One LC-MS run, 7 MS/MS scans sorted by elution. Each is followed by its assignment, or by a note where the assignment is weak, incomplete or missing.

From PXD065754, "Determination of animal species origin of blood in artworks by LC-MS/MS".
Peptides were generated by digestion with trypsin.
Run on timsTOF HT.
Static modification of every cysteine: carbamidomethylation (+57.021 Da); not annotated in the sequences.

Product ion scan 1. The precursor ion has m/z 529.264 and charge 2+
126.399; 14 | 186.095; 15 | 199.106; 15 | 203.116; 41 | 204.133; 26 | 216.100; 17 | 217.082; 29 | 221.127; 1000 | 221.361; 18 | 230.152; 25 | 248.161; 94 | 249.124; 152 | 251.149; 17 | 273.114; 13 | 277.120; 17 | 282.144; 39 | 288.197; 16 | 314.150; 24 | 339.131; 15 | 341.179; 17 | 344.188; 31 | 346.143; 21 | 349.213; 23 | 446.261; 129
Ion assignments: {"y2": 204.133, "a2": 249.124, "b2": 277.120, "y4": 446.261}
Sequence: EFFSTLEGK (30%)

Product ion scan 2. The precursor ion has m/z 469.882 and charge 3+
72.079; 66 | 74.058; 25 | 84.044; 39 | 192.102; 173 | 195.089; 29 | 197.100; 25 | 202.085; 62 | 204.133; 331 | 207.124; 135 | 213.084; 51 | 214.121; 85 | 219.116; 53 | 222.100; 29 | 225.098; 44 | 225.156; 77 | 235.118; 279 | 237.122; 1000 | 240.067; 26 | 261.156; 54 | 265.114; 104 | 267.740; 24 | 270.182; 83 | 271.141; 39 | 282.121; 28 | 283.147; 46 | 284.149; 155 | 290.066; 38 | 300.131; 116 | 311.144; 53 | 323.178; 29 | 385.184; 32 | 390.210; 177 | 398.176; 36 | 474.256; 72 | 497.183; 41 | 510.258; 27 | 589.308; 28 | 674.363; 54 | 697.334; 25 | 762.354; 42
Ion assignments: no assignments
Sequence: unknown

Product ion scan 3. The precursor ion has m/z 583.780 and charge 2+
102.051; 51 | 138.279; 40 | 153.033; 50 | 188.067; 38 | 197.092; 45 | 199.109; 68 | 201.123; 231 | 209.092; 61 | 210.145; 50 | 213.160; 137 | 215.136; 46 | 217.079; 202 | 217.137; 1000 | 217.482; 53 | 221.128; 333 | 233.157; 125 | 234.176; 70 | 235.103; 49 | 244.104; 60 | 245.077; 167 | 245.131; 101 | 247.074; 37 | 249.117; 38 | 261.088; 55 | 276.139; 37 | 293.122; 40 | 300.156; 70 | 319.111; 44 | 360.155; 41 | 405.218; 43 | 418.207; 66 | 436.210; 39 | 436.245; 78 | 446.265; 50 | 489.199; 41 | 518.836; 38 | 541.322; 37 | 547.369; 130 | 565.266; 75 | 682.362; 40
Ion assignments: {"a2": 217.137, "b2": 245.131, "b3": 360.155, "y3": 418.207, "b4": 489.199, "y4": 565.266}
Sequence: IMDELFQDR (60%)

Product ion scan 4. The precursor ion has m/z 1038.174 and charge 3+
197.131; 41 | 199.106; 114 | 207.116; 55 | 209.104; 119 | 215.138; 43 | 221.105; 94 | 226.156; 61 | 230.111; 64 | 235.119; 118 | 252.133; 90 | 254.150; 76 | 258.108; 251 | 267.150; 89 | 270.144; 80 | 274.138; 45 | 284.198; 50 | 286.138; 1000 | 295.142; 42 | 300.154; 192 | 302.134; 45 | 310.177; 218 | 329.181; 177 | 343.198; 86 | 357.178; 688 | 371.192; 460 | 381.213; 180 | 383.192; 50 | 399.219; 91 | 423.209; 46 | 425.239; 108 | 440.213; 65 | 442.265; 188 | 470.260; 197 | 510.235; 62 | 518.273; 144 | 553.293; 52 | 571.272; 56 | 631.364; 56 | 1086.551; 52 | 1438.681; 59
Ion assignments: no assignments
Sequence: no confident match

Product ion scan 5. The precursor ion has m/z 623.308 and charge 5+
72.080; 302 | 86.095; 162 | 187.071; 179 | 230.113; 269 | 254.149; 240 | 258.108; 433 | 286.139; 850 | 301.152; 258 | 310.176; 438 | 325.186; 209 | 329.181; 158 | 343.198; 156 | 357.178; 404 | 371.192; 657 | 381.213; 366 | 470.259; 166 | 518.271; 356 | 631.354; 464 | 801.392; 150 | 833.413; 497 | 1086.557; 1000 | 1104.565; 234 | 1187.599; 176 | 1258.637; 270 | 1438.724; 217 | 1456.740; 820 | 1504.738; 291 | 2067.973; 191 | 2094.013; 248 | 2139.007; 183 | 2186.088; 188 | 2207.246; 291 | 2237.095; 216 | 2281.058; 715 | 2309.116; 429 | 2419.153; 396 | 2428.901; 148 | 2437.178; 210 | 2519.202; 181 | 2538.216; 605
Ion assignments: no assignments
Sequence: unidentified

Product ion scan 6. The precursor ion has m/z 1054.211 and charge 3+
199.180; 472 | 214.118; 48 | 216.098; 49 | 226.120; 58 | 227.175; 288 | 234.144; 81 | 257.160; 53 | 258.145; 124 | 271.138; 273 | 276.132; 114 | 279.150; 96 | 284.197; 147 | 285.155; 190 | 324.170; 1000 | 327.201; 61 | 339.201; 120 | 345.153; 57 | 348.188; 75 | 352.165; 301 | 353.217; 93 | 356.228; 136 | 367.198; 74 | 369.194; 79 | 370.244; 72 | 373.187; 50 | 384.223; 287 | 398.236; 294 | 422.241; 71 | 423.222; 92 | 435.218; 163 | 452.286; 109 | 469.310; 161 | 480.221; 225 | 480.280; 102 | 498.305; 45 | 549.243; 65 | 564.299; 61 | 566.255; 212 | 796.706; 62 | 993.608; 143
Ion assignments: no assignments
Sequence: unassigned

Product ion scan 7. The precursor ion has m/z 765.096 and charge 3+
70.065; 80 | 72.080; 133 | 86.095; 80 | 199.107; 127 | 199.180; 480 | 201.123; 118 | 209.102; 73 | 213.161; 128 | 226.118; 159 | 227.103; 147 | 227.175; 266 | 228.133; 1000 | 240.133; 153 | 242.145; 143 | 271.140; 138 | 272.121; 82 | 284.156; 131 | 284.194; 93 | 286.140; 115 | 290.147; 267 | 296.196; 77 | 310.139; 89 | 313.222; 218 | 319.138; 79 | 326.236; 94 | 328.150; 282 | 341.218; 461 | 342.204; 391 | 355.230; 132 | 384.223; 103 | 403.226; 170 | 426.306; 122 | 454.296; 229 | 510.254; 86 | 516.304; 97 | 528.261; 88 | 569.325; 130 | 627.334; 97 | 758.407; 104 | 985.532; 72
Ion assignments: no assignments
Sequence: unidentified